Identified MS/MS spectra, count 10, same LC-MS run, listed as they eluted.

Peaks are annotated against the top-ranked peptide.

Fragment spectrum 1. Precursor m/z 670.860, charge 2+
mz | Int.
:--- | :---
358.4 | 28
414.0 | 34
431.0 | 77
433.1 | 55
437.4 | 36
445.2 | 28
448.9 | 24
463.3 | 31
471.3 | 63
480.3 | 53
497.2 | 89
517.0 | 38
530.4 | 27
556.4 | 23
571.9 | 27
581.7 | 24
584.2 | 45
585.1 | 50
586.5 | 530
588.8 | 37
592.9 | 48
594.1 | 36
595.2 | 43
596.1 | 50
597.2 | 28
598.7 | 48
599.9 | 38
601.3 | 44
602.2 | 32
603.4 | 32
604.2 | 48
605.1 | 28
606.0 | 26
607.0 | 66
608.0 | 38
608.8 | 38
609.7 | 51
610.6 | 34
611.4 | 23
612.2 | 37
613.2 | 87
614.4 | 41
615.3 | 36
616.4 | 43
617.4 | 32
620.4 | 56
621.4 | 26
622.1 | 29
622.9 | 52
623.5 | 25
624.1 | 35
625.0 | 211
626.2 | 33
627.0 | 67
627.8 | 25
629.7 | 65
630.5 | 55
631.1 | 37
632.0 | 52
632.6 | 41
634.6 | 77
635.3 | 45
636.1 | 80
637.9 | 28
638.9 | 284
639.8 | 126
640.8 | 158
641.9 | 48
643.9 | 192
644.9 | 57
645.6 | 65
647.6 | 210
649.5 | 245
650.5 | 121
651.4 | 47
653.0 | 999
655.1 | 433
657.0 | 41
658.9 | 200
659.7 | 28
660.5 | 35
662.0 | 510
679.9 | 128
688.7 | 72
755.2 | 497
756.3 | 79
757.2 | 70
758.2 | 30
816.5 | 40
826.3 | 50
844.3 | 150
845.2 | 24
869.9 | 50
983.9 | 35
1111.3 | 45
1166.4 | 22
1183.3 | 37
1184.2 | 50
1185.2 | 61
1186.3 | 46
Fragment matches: 497.2: y4, 584.2: y5, 755.2: y7, 844.3: b7, 1166.4: b10, 826.3: b7-H2O, 662.0: parent-H2O++, 756.3: y7 iso1, 845.2: b7 iso1
Putative IDs:
* (tmt)-GALDGNSPPQR 95%
Elemental formula: C53[13C]4H94N17[15N]O19 | Bonds covered: 4 of 10 | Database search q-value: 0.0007 | Protein match: Hephaestin (HEPH, Q9BQS7)

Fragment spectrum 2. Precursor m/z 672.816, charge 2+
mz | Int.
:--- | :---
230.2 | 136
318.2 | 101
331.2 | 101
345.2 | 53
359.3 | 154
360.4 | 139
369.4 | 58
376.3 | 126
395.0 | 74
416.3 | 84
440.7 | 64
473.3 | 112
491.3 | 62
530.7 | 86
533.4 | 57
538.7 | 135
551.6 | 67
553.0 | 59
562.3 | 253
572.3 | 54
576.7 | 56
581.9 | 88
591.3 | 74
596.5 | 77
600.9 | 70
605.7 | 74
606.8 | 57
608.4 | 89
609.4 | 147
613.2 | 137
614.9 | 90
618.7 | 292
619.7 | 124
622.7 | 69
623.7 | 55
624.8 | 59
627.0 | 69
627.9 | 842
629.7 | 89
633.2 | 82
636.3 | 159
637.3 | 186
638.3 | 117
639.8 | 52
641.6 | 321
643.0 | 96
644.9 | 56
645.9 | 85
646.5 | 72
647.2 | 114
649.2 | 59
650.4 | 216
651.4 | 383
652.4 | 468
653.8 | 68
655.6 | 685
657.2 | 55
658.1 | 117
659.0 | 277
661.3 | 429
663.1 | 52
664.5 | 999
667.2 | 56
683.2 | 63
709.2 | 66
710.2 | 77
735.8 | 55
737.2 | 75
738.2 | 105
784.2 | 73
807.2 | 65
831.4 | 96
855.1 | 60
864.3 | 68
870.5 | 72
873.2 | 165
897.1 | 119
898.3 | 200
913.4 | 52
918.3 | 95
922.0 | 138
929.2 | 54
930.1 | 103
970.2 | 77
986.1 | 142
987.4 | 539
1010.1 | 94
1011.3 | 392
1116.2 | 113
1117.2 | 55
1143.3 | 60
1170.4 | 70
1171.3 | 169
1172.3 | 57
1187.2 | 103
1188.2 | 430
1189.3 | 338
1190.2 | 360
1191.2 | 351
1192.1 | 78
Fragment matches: 608.4: y4, 359.3: b1, 416.3: b2, 473.3: b3, 636.3: b4, 737.2: b5, 1170.4: b8, 318.2: y2-NH3, 591.3: y4-NH3, 331.2: a1
Putative IDs:
* (tmt)-EGGYTC(cam)LC(cam)R 90%
Elemental formula: C52[13C]4H90N15[15N]O18S2 | Bonds covered: 6 of 8 | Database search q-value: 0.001 | Protein match: Cadherin EGF LAG seven-pass G-type receptor 2 (CELSR2, Q9HCU4)

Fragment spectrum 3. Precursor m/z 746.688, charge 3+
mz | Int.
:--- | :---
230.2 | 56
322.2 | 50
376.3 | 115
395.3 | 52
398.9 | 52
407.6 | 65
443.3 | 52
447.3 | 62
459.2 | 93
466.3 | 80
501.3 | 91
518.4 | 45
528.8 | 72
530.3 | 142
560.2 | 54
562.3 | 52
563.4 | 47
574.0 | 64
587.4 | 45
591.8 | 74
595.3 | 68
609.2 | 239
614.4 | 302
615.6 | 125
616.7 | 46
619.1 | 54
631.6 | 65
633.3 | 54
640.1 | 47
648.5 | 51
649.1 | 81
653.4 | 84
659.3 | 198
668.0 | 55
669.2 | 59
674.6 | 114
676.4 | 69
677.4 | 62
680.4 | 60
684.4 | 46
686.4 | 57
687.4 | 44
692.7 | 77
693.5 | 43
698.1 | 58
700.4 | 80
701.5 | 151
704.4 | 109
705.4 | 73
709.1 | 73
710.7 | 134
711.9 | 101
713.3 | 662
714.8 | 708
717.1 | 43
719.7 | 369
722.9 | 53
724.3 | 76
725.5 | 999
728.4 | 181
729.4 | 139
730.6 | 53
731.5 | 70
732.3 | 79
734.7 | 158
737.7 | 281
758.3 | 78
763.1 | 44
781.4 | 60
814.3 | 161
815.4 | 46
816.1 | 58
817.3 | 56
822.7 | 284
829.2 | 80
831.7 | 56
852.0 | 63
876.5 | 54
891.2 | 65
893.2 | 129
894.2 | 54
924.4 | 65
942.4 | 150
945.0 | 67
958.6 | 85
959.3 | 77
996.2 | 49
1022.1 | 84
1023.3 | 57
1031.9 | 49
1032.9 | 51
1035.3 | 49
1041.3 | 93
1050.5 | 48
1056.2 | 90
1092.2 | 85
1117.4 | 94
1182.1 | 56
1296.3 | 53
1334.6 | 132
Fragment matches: 322.2: y2, 459.2: y3, 530.3: y4, 659.3: y5, 893.2: y7, 1022.1: y8, 591.8: y9++, 649.1: y10++, 501.3: b3, 614.4: b4, 713.3: b5, 814.3: b6, 942.4: b7, 609.2: b9++, 815.4: b6 iso1, 894.2: y7 iso1, 1023.3: y8 iso1
Putative IDs:
* (tmt)-AAELVTQNC(cam)EAYEAHM(ox)R 99%
Elemental formula: C90[13C]4H149N26[15N]O32S2 | Bonds covered: 12 of 16 | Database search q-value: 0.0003 | Protein match: Selenocysteine lyase (SCLY, Q96I15)

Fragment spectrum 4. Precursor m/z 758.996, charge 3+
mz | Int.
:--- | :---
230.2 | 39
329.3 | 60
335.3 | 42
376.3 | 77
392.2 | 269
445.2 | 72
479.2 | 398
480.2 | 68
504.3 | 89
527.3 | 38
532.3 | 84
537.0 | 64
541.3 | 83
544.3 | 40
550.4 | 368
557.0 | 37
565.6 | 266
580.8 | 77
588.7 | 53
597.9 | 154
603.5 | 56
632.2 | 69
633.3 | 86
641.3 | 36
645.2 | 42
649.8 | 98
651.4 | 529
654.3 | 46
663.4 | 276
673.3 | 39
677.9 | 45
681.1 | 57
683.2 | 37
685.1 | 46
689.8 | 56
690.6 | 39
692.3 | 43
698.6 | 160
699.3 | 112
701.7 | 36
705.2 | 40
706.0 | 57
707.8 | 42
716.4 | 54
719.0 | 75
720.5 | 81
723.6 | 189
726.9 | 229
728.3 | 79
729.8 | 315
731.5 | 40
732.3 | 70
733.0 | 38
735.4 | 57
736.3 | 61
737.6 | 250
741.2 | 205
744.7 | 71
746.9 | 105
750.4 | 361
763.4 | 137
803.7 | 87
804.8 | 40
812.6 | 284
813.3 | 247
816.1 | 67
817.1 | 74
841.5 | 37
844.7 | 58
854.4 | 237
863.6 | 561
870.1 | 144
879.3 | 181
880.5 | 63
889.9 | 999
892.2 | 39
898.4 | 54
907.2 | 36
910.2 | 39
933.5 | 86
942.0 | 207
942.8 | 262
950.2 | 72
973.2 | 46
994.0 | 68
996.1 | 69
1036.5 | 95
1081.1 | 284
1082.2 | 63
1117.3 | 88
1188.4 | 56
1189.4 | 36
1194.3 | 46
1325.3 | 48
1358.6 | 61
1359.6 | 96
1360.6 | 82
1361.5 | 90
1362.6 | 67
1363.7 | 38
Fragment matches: 335.3: y2, 392.2: y3, 479.2: y4, 550.4: y5, 651.4: y6, 750.4: y7, 597.9: y11++, 641.3: y12++, 663.4: b9++, 763.4: b11++, 863.6: b13++, 942.8: b15++, 532.3: y5-H2O, 633.3: y6-H2O, 854.4: b13-H2O++, 889.9: b14-H2O++, 698.6: b10++ or y13++, 813.3: b12++ or y15-H2O++, 933.5: b15-H2O++ or y9-NH3, 480.2: y4 iso1
Putative IDs:
* (tmt)-QC(cam)NSC(cam)DSPFAEVTASGC(cam)R 99%
Elemental formula: C87[13C]4H144N27[15N]O34S3 | Bonds covered: 9 of 17 | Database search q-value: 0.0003 | Protein match: Cadherin EGF LAG seven-pass G-type receptor 3 (CELSR3, Q9NYQ7)

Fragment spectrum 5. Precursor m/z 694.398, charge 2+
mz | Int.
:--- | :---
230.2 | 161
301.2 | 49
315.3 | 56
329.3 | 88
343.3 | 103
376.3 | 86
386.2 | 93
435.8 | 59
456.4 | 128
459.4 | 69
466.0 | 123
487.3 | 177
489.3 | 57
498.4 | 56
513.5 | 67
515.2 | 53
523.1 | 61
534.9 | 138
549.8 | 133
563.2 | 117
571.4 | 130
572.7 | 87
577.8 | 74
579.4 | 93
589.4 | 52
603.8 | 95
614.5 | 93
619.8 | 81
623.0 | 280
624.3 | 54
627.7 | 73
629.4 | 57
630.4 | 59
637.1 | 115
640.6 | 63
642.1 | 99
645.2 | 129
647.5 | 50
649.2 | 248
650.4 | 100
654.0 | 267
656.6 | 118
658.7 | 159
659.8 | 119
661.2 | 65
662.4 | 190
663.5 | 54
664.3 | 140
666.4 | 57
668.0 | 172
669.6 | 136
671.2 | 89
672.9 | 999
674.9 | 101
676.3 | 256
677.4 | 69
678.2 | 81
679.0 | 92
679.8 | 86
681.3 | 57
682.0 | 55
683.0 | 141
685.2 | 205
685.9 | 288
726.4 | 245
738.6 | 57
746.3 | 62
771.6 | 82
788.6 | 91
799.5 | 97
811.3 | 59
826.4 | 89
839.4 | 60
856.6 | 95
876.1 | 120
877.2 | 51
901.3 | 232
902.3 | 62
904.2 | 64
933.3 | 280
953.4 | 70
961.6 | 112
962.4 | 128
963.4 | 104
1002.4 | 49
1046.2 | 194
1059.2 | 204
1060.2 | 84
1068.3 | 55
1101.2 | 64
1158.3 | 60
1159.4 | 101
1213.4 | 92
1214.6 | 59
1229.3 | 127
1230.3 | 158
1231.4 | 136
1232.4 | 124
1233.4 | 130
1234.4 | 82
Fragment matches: 589.4: y5, 901.3: y8, 1002.4: y9, 1059.2: y10, 386.2: b2, 487.3: b3, 671.2: b5, 799.5: b6, 953.4: b8, 1213.4: b10, 515.2: y4-NH3, 839.4: b7-NH3, 301.2: a1, 685.2: parent-H2O++, 902.3: y8 iso1, 1060.2: y10 iso1, 1214.6: b10 iso1
Putative IDs:
* (tmt)-VGTPSQGPFLR 90%
Elemental formula: C60[13C]4H103N16[15N]O17 | Bonds covered: 7 of 10 | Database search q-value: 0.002 | Protein match: Protein KIBRA (WWC1, Q8IX03)

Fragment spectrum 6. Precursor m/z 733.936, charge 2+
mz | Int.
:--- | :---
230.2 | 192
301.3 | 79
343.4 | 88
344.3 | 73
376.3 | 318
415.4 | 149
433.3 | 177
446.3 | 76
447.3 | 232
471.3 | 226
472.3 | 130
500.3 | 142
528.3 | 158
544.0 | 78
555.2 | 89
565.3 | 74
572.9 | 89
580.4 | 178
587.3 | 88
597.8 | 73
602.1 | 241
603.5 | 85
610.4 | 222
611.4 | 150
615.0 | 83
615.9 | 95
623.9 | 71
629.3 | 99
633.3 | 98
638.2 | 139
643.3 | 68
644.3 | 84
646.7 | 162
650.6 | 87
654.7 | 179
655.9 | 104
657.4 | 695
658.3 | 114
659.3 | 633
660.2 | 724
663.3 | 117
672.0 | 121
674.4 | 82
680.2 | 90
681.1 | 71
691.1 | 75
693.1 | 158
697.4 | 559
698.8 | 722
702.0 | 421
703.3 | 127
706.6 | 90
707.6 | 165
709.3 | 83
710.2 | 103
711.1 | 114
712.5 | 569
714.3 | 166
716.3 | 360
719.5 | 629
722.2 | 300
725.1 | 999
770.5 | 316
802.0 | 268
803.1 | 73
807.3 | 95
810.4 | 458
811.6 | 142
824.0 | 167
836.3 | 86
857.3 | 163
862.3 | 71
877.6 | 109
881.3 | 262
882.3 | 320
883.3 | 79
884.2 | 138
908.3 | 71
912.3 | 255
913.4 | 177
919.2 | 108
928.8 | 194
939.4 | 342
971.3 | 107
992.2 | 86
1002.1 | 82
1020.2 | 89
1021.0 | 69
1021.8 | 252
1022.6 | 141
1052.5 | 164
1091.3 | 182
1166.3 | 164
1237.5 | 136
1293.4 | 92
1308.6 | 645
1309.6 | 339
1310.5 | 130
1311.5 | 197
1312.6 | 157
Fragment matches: 376.3: y1, 447.3: y2, 610.4: y3, 697.4: y4, 810.4: y5, 939.4: y6, 1052.5: y7, 301.3: b1, 415.4: b2, 528.3: b3, 657.4: b4, 770.5: b5, 500.3: a3, 725.1: parent-H2O++, 658.3: b4 iso1
Putative IDs:
* (tmt)-ANLEISYAK(tmt) 99%
Elemental formula: C61[13C]8H113N13[15N]2O19 | Bonds covered: 8 of 8 | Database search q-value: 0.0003 | Protein match: Nostrin (NOSTRIN, Q8IVI9)

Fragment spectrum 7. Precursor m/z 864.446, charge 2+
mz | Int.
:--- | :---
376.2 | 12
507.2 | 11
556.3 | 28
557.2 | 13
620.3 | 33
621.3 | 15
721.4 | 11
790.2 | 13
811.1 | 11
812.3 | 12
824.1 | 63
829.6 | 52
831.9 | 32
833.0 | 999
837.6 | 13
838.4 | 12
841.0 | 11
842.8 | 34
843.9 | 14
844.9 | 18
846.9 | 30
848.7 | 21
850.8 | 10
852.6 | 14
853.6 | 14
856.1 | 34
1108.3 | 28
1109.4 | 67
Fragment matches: 376.2: y1, 1108.3: b7
Putative IDs:
* (tmt)-QM(ox)DSNWTLMK(tmt) 90%
Elemental formula: C69[13C]8H124N16[15N]2O22S2 | Bonds covered: 2 of 9 | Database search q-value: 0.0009 | Protein match: Xaa-Pro aminopeptidase 1 (XPNPEP1, Q9NQW7)

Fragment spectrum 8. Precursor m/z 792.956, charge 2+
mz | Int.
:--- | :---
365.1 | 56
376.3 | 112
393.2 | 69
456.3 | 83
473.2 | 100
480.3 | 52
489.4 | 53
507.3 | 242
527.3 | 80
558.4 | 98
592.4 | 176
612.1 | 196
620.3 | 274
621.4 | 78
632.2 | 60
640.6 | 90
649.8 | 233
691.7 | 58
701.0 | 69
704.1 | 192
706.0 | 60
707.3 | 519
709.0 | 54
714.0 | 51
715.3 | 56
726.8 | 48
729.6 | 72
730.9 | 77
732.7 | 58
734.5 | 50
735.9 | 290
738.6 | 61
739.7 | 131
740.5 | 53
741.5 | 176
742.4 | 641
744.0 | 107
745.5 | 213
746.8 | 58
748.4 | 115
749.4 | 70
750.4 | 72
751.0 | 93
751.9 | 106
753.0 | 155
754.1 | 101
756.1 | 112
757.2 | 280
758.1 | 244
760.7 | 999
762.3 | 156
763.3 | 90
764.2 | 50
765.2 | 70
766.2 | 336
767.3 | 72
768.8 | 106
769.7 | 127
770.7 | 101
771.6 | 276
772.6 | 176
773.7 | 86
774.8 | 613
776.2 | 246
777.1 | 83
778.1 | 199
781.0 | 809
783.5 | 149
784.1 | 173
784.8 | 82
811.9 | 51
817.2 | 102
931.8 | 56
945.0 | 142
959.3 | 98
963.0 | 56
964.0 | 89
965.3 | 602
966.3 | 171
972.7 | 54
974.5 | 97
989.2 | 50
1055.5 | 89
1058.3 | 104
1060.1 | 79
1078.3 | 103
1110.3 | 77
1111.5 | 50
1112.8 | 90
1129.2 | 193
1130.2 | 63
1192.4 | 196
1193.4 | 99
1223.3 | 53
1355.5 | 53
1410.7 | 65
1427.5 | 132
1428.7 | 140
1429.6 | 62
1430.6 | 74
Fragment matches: 527.3: y5, 965.3: y9, 1078.3: y10, 1192.4: y11, 507.3: b2, 620.3: b3, 959.3: b6, 1058.3: b7, 1129.2: b8, 1410.7: b11, 365.1: a1, 621.4: b3 iso1, 966.3: y9 iso1, 1130.2: b8 iso1, 1193.4: y11 iso1
Putative IDs:
* (tmt)-YNLPNQVAPLAR 90%
Elemental formula: C69[13C]4H118N19[15N]O19 | Bonds covered: 7 of 11 | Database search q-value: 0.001 | Protein match: Protein bassoon (BSN, Q9UPA5)

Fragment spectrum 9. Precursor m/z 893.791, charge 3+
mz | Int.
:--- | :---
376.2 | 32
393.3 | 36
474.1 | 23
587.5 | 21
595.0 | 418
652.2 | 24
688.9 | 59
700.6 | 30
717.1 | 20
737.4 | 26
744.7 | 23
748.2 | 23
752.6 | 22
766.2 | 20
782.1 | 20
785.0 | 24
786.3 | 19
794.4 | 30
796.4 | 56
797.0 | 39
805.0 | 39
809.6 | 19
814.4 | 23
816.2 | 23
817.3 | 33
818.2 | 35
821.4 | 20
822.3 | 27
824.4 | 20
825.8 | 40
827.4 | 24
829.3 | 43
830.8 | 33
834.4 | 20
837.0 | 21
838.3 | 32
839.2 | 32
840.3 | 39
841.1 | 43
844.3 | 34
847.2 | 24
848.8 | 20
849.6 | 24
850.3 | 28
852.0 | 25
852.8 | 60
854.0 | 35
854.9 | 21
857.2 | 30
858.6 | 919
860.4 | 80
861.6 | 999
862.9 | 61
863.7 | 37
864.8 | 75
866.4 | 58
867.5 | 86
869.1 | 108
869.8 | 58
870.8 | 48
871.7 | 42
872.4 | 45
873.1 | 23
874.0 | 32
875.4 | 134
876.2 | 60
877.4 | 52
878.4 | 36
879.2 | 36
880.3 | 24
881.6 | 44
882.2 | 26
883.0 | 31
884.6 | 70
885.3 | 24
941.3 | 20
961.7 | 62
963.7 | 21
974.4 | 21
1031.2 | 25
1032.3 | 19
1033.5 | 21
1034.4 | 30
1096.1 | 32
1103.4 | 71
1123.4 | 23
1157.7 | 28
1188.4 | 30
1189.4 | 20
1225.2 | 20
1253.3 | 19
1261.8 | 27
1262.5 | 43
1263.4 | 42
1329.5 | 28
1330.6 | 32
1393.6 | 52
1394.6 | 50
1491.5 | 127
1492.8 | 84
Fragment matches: 376.2: y1, 595.0: y6++, 474.1: b2, 587.5: b3, 861.6: b5, 1491.5: b10, 860.4: b12++
Putative IDs:
* (tmt)-EDLNC(cam)QEEEDPMNK(tmt)LK(tmt) 99%
Elemental formula: C104[13C]12H190N25[15N]3O39S2 | Bonds covered: 6 of 15 | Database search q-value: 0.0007 | Protein match: Eukaryotic translation initiation factor 3 subunit G (EIF3G, O75821)

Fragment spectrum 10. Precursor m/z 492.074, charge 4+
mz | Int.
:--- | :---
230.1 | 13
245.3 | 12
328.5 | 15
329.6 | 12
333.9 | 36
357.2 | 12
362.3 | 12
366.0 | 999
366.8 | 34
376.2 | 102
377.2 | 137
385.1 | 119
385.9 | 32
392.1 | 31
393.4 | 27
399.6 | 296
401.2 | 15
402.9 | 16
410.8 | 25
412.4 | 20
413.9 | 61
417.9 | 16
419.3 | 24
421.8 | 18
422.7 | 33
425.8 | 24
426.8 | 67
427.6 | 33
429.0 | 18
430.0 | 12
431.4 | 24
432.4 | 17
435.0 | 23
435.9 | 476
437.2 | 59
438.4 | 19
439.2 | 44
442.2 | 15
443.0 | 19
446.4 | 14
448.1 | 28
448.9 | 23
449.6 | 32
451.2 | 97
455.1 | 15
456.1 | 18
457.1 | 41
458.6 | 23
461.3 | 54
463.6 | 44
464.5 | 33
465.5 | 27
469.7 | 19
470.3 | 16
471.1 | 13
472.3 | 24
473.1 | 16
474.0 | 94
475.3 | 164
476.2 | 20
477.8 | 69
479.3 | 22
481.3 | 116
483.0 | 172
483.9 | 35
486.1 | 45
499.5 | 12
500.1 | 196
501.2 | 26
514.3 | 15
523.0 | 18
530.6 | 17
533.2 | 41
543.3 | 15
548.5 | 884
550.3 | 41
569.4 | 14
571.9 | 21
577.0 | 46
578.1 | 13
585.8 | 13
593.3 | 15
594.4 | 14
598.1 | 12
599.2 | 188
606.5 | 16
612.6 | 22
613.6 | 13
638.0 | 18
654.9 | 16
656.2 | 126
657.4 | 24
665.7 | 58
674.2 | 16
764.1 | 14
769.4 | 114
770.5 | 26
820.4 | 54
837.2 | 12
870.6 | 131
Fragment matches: 376.2: y1, 451.2: y4++, 500.1: y5++, 548.5: y6++, 366.0: y6+++, 599.2: y7++, 399.6: y7+++, 472.3: b2, 656.2: b4, 769.4: b5, 870.6: b6, 435.9: b6++, 475.3: b7-H2O++ or y9+++, 657.4: b4 iso1, 770.5: b5 iso1
Putative IDs:
* (tmt)-LEAIITPPPAK(tmt)K(tmt) 99%
Elemental formula: C84[13C]12H164N17[15N]3O22 | Bonds covered: 7 of 11 | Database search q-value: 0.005 | Protein match: Core histone macro-H2A.1 (MACROH2A1, O75367)

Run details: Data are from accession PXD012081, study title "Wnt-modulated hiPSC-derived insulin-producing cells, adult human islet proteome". This sample is of Homo sapiens origin. Sample details: run type: fraction series; material: hiPSC-derived pancreatic endocrine cells and adult pancreatic islets (mixed in TMT pool); extract: basic pH reversed-phase peptide fraction. Enzyme used for proteolysis: trypsin. Instrument and fragmentation method: Orbitrap Fusion, CID. Fragment tolerance: 0.5 m/z.